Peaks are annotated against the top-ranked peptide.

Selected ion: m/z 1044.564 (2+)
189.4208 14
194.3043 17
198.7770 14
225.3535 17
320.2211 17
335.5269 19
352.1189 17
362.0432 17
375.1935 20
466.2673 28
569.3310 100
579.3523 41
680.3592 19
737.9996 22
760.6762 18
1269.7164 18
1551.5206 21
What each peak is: 569.3310 y5 | 466.2673 b4 | 579.3523 b5 | 680.3592 y6-NH3
Proposed sequence: (pyro)-QILQILDQDELVQPPLDK [60%]

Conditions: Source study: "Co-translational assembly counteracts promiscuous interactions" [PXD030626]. The biological source of the sample is Saccharomyces cerevisiae. Sample conditions: material: affinity pull-down eluate. Proteins were subjected to digestion with trypsin. Acquisition instrument: Orbitrap Fusion Lumos. Fragment peaks have been charge-reduced to 1+ wherever their charge could be determined.